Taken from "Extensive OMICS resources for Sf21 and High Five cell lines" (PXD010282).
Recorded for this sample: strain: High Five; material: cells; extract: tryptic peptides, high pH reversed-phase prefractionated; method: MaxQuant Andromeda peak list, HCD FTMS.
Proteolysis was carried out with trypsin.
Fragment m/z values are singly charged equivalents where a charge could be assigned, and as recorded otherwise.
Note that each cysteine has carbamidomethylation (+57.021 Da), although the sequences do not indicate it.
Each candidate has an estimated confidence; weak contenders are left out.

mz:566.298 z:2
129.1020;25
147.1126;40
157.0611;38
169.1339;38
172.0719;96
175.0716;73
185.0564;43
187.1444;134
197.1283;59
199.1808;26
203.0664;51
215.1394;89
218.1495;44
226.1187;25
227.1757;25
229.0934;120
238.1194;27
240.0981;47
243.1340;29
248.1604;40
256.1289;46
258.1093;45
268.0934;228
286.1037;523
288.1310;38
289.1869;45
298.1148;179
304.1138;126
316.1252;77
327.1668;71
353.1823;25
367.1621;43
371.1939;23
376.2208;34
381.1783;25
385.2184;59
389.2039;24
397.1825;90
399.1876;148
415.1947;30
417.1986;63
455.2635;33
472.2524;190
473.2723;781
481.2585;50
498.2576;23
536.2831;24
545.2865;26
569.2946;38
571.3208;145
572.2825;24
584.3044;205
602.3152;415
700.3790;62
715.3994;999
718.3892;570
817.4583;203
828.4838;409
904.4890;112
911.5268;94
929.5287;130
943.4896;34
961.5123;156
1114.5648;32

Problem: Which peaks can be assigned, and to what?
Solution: y1 147.1126; y2 218.1495; y3 289.1869; y4 376.2208; y5 473.2723; y6 602.3152; y7 715.3994; y8 828.4838; y9 929.5287; b2 203.0664; b3 304.1138; b4 417.1986; y1-H2O 129.1020; y5-H2O 455.2635; y6-H2O 584.3044; y9-H2O 911.5268; b2-H2O 185.0564; b3-H2O 286.1037; b4-H2O 399.1876; a2 175.0716; a4 389.2039; TL-CO internal 187.1444; TL-H2O internal 197.1283; LL-CO internal 199.1808; TL internal 215.1394; LL internal 227.1757; PSA-H2O internal 238.1194; LE internal 243.1340; PSA internal 256.1289; PSAA internal 327.1668

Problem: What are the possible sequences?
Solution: DSTLLEPSAAK (near certain, 99%)

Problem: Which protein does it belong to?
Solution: Uncharacterized protein LOC113508294 isoform X1 (LOC113508294, A0A7E5X3N7, Trichoplusia ni), residues 298 to 308.